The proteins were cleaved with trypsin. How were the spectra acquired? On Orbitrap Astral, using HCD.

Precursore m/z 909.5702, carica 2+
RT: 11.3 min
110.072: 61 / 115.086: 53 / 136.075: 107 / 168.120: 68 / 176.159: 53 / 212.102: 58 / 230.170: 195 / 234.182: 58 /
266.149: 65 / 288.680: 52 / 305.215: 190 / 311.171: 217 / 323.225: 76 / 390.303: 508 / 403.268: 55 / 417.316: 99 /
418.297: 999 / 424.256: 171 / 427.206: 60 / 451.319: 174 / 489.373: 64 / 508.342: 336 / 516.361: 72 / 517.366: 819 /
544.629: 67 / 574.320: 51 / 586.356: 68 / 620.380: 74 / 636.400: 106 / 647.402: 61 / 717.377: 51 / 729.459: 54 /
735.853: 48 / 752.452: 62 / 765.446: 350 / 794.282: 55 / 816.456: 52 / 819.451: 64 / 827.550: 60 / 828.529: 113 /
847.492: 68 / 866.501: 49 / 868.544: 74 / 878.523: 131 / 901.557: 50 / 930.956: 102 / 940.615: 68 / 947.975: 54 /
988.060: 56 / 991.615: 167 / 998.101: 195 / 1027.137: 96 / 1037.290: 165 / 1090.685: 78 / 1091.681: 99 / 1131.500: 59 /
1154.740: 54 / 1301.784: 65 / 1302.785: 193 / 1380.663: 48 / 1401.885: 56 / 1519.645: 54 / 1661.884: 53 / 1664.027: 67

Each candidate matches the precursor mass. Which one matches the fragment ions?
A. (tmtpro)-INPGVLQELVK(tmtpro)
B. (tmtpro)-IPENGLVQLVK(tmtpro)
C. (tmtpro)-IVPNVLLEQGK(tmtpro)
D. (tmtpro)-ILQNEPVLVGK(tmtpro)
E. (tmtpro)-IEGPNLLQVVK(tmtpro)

Answer: C ((tmtpro)-IVPNVLLEQGK(tmtpro)). Matched b and y ions per candidate: 2 for A, 2 for B, 11 for C, 3 for D and 3 for E.

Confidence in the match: 99%
Identified fragments: 418.30: b1+, 517.37: b2+, 390.30: a1+, 765.45: y4+, 508.34: y2+, 311.17: internal-VPN, 305.22: intact tag, 451.32: y1+, 424.26: internal-PNVL, 991.62: y6+, 878.52: y5+, 636.40: y3+, 1091.68: y7+ M+1, 1090.69: y7+, 940.62: b6+, 1301.78: y9+, 489.37: a2+, 212.10: internal-PN